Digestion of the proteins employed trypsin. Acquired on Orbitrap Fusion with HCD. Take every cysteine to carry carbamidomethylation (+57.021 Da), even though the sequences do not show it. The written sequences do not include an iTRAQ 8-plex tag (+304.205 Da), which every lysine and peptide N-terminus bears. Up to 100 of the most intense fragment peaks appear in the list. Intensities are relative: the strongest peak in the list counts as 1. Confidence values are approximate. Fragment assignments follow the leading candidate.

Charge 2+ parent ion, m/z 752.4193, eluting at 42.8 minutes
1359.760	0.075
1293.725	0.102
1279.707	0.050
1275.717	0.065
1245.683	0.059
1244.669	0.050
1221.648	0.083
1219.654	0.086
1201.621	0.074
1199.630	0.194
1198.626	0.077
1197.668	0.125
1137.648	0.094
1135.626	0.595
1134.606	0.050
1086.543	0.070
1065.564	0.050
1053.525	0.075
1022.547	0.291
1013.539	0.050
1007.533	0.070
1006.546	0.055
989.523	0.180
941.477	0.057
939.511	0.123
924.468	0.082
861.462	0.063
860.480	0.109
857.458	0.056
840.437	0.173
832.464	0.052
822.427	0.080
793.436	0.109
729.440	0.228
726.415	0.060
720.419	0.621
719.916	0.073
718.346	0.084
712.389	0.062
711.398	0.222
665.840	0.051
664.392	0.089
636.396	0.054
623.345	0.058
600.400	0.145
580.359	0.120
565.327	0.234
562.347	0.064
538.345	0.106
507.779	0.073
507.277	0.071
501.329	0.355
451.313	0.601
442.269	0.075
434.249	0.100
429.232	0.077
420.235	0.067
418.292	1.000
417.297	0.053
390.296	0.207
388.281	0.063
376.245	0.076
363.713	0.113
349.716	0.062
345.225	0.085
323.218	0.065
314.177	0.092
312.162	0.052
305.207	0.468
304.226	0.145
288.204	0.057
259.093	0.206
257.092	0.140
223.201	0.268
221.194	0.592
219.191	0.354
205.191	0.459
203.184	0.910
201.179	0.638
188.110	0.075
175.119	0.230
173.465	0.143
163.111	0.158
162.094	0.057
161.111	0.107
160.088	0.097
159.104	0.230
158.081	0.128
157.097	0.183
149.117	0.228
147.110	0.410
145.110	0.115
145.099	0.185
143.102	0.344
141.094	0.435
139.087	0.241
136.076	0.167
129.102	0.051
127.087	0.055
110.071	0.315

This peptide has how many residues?
It has 7 residues.

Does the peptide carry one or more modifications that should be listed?
Yes, the peptide has oxidation on M2.

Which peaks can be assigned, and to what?
y1 (451.31); y2 (580.36); y3 (711.40); y4 (840.44); y5 (939.51); y6 (1086.54); b1 (418.29); b2 (565.33); b3 (664.39); b4 (793.44); b5 (924.47); b6 (1053.53); y2-H2O (562.35); y4-H2O (822.43); y6-CH4SO (1022.55); b2-CH4SO (501.33); b3-CH4SO (600.40); b4-CH4SO (729.44); b5-CH4SO (860.48); b6-CH4SO (989.52); a1 (390.30); a3 (636.40); prec-CH4SO²⁺ (720.42)

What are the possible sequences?
LM(+15.99)VEMEK (99%)

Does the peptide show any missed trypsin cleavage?
No site was missed.